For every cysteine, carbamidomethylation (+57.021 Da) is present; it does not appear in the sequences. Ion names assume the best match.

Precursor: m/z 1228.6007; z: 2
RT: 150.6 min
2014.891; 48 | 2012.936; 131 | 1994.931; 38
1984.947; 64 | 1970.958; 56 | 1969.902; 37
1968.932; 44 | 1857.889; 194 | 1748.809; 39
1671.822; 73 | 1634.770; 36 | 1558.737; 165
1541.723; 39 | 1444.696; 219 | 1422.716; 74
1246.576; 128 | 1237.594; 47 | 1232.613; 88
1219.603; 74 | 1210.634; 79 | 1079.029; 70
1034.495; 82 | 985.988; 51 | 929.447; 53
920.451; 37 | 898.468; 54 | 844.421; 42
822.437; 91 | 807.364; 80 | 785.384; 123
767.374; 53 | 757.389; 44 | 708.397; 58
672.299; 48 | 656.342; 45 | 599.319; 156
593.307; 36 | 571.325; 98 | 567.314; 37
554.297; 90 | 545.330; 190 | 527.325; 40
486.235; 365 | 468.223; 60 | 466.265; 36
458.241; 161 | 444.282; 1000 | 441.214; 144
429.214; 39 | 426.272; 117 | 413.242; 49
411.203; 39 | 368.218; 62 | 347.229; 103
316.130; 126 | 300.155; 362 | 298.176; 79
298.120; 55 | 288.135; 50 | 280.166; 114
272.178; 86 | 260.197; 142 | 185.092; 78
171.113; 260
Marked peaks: y2+ +LK at 260.197 | y3+ +S at 347.229 | y4+ +P at 444.282 | y5+ +T at 545.330 | y6+ +Y at 708.397 | y7+ +N at 822.437 | y11+ at 1210.634 | y13+ +PD(na) at 1444.696 | y14+ +N at 1558.737 | y15+ +I at 1671.822 | y17+ +GE at 1857.889 | y17++ at 929.447 | y18+ +I at 1970.958 | y18++ at 985.988 | y19++ +W at 1079.029 | b2+ +GL at 171.113 | b3+ +E at 300.155 | b4+ +W at 486.235 | b5+ +I at 599.319 | b6+ +G at 656.342 | b7+ +E at 785.384 | b8+ +I at 898.468 | b11+ +NPD(na) at 1246.576 | b15+ at 1634.770 | b16+ +N at 1748.809 | b18+ +YT at 2012.936 | y4-H2O+ at 426.272 | y5-H2O+ at 527.325 | y14-NH3+ at 1541.723 | b4-H2O+ at 468.223 | b7-H2O+ at 767.374 | b18-H2O+ at 1994.931 | a4+ at 458.241 | a5+ at 571.325 | a7+ at 757.389 | prec-H2O++ at 1219.603 | internal PS at 185.092 | internal PSL-H2O at 280.166 | internal EW-CO at 288.135 | internal EW-H2O at 298.120 | internal PSL at 298.176 | internal EW at 316.130 | internal LEW-H2O at 411.203 | internal IGEI at 413.242 | internal LEW at 429.214
Putative IDs:
1) GLEWIGEINPDSSTINYTPSLK with a sodium ion in place of a proton (+21.982 Da); the site is not settled, 90%
Observed mass: 2455.187 Da

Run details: The digestion used trypsin. Instrument used: Q Exactive HF. Fragmentation used: HCD.